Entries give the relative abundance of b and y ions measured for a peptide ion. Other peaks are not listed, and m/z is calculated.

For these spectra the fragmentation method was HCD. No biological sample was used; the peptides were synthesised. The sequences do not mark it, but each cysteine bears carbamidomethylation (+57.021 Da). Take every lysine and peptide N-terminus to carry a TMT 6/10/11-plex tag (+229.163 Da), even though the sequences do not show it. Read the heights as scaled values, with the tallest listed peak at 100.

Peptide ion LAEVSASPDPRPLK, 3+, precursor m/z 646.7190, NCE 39
- {293.710, 2%} y3^2+
- {343.254, 4%} b1
- {371.760, 1%} y4^2+
- {376.276, 5%} y1
- {414.291, 4%} b2
- {420.287, 100%} y5^2+
- {489.360, 1%} y2
- {543.334, 9%} b3
- {586.413, 15%} y3
- {642.402, 4%} b4
- {729.434, 3%} b5
- {800.472, 2%} b6
- {839.566, 2%} y5
- {887.504, 3%} b7
- {1099.583, 7%} b9

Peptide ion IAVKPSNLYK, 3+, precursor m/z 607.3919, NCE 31
- {343.254, 42%} b1
- {376.276, 21%} y1
- {414.291, 21%} b2
- {435.812, 100%} b4^2+
- {475.779, 5%} y6^2+
- {513.360, 17%} b3
- {527.855, 17%} b6^2+
- {539.339, 28%} y2
- {584.876, 31%} b7^2+
- {641.418, 30%} b8^2+
- {652.423, 12%} y3
- {654.408, 27%} y7^2+
- {703.942, 21%} y8^2+
- {722.950, 16%} b9^2+
- {739.461, 70%} y9^2+
- {766.466, 9%} y4
- {853.498, 4%} y5
- {950.551, 48%} y6

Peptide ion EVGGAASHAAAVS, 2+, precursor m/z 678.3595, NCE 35
- {205.118, 1%} y2
- {359.213, 5%} b1
- {458.281, 5%} b2
- {469.748, 59%} b8^2+
- {505.267, 88%} b9^2+
- {540.785, 100%} b10^2+
- {572.324, 2%} b4
- {576.304, 63%} b11^2+
- {625.838, 7%} b12^2+
- {643.361, 7%} b5
- {714.398, 15%} b6
- {801.430, 31%} b7
- {898.438, 2%} y11
- {938.489, 4%} b8

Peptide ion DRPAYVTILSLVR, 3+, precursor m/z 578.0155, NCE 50
- {175.119, 100%} y1
- {251.153, 6%} b2^2+
- {274.187, 8%} y2
- {335.198, 8%} b4^2+
- {345.197, 33%} b1
- {387.271, 7%} y3
- {416.729, 20%} b5^2+
- {466.264, 16%} b6^2+
- {474.303, 25%} y4
- {501.298, 11%} b2
- {516.787, 53%} b7^2+
- {573.329, 25%} b8^2+
- {587.388, 29%} y5
- {629.871, 9%} b9^2+
- {700.472, 8%} y6
- {801.519, 24%} y7
- {832.451, 11%} b5
- {1032.568, 21%} b7
- {1231.741, 6%} y11

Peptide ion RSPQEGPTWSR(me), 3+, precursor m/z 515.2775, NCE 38
- {189.135, 100%} y1
- {193.639, 16%} b1^2+
- {237.155, 19%} b2^2+
- {276.167, 23%} y2
- {285.682, 12%} b3^2+
- {330.677, 16%} y5^2+
- {349.711, 12%} b4^2+
- {386.271, 10%} b1
- {414.232, 41%} b5^2+
- {442.743, 19%} b6^2+
- {462.246, 32%} y3
- {491.269, 6%} b7^2+
- {541.793, 41%} b8^2+
- {563.294, 32%} y4
- {570.356, 14%} b3
- {660.346, 34%} y5
- {717.368, 57%} y6
- {846.410, 20%} y7
- {1071.522, 6%} y9

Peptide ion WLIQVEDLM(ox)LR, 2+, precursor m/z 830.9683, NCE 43
- {175.119, 61%} y1
- {288.203, 21%} y2
- {416.250, 100%} b1
- {529.334, 78%} b2
- {548.323, 6%} y4
- {642.418, 43%} b3
- {663.349, 1%} y5
- {770.476, 38%} b4
- {869.545, 10%} b5
- {998.587, 6%} b6
- {1113.614, 20%} b7
- {1226.698, 2%} b8

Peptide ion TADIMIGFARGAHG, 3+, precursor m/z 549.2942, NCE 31
- {213.098, 14%} y2
- {331.218, 1%} b1
- {341.157, 2%} y4
- {358.185, 6%} y7^2+
- {386.696, 15%} y8^2+
- {402.255, 2%} b2
- {443.238, 23%} y9^2+
- {497.258, 4%} y5
- {508.758, 11%} y10^2+
- {517.282, 63%} b3
- {565.300, 6%} y11^2+
- {568.295, 14%} y6
- {630.366, 98%} b4
- {653.363, 5%} b10^2+
- {681.874, 4%} b11^2+
- {715.363, 19%} y7
- {717.392, 69%} b12^2+
- {761.406, 93%} b5
- {772.385, 100%} y8
- {874.491, 5%} b6
- {885.469, 32%} y9
- {931.512, 6%} b7
- {1016.509, 5%} y10

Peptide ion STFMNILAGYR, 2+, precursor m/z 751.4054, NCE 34
- {175.119, 69%} y1
- {317.202, 40%} b1
- {338.182, 6%} y2
- {395.204, 12%} y3
- {418.250, 29%} b2
- {466.241, 18%} y4
- {565.318, 34%} b3
- {579.325, 21%} y5
- {692.409, 12%} y6
- {696.359, 31%} b4
- {806.452, 17%} y7
- {810.402, 100%} b5
- {923.486, 68%} b6
- {937.492, 24%} y8
- {1036.570, 36%} b7
- {1084.561, 25%} y9
- {1107.607, 23%} b8
- {1164.628, 20%} b9
- {1185.609, 38%} y10
- {1327.692, 16%} b10

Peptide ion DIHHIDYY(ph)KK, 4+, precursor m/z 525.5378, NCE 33
- {298.174, 4%} b3^2+
- {345.197, 21%} b1
- {366.703, 62%} b4^2+
- {367.270, 1%} y2^2+
- {376.276, 3%} y1
- {380.547, 1%} y4^3+
- {423.245, 16%} b5^2+
- {456.584, 2%} y6^3+
- {458.281, 15%} b2
- {480.759, 22%} b6^2+
- {488.785, 5%} y3^2+
- {502.270, 62%} y7^3+
- {547.957, 3%} y8^3+
- {562.290, 1%} b7^2+
- {570.317, 45%} y4^2+
- {575.292, 1%} b9^3+
- {585.651, 11%} y9^3+
- {595.340, 74%} b3
- {627.830, 100%} y5^2+
- {684.372, 60%} y6^2+
- {732.399, 5%} b4
- {752.902, 8%} y7^2+